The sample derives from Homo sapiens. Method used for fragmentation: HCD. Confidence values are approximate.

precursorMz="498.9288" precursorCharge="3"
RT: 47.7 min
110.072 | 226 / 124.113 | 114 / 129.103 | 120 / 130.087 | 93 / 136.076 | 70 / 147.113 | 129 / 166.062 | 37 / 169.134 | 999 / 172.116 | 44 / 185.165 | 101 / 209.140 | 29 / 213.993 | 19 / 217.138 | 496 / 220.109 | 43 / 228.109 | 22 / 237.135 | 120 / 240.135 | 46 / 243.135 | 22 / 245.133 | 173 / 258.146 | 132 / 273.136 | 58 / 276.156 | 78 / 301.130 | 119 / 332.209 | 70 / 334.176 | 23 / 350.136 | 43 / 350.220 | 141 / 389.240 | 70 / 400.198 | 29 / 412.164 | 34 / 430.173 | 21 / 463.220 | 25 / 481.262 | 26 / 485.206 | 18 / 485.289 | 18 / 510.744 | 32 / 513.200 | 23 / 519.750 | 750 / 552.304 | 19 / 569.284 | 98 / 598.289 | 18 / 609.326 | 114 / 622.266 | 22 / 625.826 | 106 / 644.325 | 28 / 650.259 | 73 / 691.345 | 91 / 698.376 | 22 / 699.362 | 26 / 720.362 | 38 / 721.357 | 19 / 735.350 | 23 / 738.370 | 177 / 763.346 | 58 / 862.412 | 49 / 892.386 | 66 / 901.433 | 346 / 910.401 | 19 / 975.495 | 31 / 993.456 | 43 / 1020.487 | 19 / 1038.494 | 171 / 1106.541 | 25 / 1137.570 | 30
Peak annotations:
519.750	y8++
217.138	a2+
901.433	y7+
110.072	imm H
738.370	y6+
245.133	b2+
1038.494	y8+
350.220	internal-LVH
258.146	y2-H2O+
147.113	y1+
129.103	y1-H2O+
237.135	internal-VH
301.130	internal-HY
609.326	y5+
625.826	y10++
569.284	y9++
130.087	y1-NH3+
691.345	y11++
276.156	y2+
136.076	imm Y
389.240	y3+
273.136	internal-HY-CO
350.136	internal-YEG
720.362	y6-H2O+
412.164	internal-HYE-H2O
510.744	y8-H2O++
1137.570	y9+
209.140	internal-VH-CO
400.198	internal-VHY
481.262	internal-MLVH
463.220	internal-EGYL
1106.541	b9+
334.176	internal-GYL
513.200	internal-YEGY
243.135	internal-LE
430.173	internal-HYE
552.304	y4+
1020.487	y8-H2O+
Match: LMLVHYEGYLEK
Confidence in the match: confident
Also possible: none
Share of listed intensity explained: 68%; Backbone bonds with an ion: 11 of 11; Order taken from the database: none